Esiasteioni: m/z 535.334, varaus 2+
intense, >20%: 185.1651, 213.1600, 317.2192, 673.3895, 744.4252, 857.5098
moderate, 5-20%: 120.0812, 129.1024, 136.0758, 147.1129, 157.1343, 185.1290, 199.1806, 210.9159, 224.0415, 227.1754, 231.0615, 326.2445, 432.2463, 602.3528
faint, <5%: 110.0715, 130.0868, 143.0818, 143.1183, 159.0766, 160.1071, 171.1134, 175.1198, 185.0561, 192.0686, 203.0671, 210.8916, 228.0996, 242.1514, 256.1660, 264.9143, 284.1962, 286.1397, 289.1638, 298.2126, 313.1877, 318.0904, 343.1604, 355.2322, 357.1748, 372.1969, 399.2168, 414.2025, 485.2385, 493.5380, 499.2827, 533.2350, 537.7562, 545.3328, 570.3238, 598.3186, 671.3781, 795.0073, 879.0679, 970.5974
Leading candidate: LVLLNEAGIK
Estimated confidence: 0.90
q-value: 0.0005
Protein: Uncharacterized protein (BSU_26449, A0A2K4Z9L1)
Location: 38-47
Species: Bacillus subtilis
Precursor neutral mass: 1068.653 Da
Assigned peaks: 147.1129 [y1], 317.2192 [y3], 744.4252 [y7], 857.5098 [y8], 213.1600 [b2], 326.2445 [b3], 129.1024 [y1-H2O], 130.0868 [y1-NH3], 499.2827 [y5-H2O], 185.1651 [a2], 143.1183 [GI-CO internal], 171.1134 [GI internal], 199.1806 [LL-CO internal], 227.1754 [LL internal], 242.1514 [AGI internal], 357.1748 [LNE internal]

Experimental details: Sampled organism(s): Bacillus subtilis subsp. subtilis str. 168. Conditions of this sample: strain: 168. Protease used: trypsin. Tandem mass spectra were obtained on Q Exactive.